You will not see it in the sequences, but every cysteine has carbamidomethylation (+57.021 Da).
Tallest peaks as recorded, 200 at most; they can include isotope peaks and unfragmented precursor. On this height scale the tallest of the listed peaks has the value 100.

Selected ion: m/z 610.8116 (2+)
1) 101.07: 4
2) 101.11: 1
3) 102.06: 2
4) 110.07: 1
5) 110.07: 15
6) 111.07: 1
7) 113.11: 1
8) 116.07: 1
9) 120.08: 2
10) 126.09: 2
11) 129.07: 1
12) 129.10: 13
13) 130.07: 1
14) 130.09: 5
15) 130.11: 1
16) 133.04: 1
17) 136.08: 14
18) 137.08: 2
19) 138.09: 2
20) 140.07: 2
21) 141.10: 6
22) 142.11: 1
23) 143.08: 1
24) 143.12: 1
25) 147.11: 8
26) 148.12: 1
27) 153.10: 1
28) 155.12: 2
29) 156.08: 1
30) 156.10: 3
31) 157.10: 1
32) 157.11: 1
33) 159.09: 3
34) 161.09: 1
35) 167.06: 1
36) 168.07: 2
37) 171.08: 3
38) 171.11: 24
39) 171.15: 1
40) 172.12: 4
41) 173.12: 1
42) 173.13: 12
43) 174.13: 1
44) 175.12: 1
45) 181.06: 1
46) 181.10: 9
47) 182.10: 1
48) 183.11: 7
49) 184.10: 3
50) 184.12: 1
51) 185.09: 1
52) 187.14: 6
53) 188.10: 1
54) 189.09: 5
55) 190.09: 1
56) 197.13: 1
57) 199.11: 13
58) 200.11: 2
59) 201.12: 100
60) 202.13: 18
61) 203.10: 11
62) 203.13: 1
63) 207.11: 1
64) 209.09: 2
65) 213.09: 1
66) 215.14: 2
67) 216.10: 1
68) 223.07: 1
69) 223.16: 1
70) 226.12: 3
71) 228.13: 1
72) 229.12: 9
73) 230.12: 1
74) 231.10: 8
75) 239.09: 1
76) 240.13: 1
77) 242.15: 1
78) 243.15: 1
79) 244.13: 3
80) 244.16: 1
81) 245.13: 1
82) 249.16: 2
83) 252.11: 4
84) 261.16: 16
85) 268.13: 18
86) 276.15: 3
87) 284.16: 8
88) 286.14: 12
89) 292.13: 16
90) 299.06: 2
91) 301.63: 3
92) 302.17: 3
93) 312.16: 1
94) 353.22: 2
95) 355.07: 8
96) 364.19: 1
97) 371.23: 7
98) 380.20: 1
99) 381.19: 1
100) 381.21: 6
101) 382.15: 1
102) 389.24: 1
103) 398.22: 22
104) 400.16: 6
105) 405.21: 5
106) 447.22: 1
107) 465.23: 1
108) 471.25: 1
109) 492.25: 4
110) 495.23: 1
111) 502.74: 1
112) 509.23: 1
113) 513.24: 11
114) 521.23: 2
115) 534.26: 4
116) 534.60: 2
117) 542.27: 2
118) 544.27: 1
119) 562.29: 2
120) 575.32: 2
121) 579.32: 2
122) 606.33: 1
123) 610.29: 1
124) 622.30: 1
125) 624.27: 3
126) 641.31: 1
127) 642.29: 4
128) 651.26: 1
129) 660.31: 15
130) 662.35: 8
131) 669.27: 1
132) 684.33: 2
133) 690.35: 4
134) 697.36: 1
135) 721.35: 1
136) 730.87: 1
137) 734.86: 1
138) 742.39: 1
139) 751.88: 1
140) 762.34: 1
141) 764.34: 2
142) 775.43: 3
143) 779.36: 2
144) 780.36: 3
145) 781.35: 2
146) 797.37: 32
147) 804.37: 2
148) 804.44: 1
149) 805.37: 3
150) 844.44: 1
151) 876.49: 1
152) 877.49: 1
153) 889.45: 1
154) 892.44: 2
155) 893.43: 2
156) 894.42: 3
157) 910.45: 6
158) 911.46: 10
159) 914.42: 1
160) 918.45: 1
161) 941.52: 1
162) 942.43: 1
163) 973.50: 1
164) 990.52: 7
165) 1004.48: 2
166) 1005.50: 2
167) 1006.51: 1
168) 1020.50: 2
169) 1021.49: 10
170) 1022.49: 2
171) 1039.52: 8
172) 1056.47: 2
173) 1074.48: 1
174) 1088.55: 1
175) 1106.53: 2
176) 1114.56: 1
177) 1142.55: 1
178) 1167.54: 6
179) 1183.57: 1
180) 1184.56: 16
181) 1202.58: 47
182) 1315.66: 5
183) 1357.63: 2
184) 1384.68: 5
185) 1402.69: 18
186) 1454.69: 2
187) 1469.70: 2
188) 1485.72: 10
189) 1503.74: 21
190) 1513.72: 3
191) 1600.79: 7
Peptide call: TENTLSWLEK, 90%
Mods: none; Elemental formula: C54H85N13O19; Protein match: Apolipoprotein C-II (XELAEV_18037762mg, A0A974CCV4); Taxon: Xenopus laevis; Precursor neutral mass: 1219.609 Da; Stretches of unproven order: T1-E2
Explained peaks:
147.11 y1
276.15 y2
389.24 y3
575.32 y4
662.35 y5
775.43 y6
876.49 y7
990.52 y8
231.10 b2
129.10 y1-H2O
130.09 y1-NH3
371.23 y3-H2O
973.50 y8-NH3
213.09 b2-H2O
203.10 a2
101.11 imm(K)
102.06 imm(E)
159.09 imm(W)
130.11 y1-H2O M+1
148.12 y1 M+1
877.49 y7 M+1

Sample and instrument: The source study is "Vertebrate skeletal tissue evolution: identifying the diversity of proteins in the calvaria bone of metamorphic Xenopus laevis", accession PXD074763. The sample is from Xenopus laevis. The sample: material: calvaria bone (frontoparietal); time: stage NF60 (metamorphic tadpole). Protein digestion was performed with trypsin. What were the spectra measured on? Q Exactive HF-X. These are deconvoluted peaks, so an ion of higher charge, the precursor included, can appear at its 1+ m/z.